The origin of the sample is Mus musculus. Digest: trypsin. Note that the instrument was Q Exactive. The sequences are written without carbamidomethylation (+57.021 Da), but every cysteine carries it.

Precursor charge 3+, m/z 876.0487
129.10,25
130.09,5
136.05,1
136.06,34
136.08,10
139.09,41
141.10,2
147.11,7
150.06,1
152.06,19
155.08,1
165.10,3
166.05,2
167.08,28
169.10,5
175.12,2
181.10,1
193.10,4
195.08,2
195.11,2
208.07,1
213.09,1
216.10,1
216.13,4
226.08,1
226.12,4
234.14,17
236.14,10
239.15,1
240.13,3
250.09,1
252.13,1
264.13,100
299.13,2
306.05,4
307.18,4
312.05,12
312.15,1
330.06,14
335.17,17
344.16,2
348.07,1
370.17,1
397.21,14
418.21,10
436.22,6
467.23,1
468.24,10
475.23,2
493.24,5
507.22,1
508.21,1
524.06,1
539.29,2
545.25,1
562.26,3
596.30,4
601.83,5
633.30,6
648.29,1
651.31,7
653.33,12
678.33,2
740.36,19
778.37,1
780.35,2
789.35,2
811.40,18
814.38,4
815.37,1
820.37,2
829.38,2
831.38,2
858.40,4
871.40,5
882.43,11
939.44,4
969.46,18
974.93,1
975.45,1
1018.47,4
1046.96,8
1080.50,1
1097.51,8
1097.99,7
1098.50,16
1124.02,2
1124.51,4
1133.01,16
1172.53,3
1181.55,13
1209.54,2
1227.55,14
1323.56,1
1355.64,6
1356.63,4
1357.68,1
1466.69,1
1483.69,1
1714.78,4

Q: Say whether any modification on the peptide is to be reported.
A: Yes: phosphorylation on S1.

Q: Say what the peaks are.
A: 147.11: y1, 234.14: y2, 397.21: y3, 468.24: y4, 539.29: y5, 596.30: y6, 653.33: y7, 740.36: y8, 811.40: y9, 882.43: y10, 969.46: y11, 1098.50: y12, 1227.55: y13, 1355.64: y14, 678.33: y14++, 1483.69: y15, 829.38: y17++, 1714.78: y18, 939.44: y19++, 974.93: y20++, 1018.47: y21++, 1046.96: y22++, 1097.51: y23++, 1133.01: y24++, 1181.55: y25++, 129.10: y1-H2O, 130.09: y1-NH3, 216.13: y2-H2O, 1080.50: y12-H2O, 1209.54: y13-H2O, 1466.69: y15-NH3, 820.37: y17-H2O++, 1124.02: y24-H2O++, 1124.51: y24-NH3++, 1172.53: y25-H2O++, 167.08: b2-H3PO4, 264.13: b3-H3PO4, 335.17: b4-H3PO4, 436.22: b5-H3PO4, 493.24: b6-H3PO4, 651.31: b8-H3PO4, 814.38: b9-H3PO4, 871.40: b10-H3PO4, 780.35: b16-H3PO4++, 141.10: int. PA-CO, 169.10: int. PA, 195.11: int. PP, 216.10: int. SQ, 136.08: immonium Y

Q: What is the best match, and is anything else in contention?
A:
#1 S(ph)PPATGSAYGSSQKEESAASGGAAYSK (confidence 99%)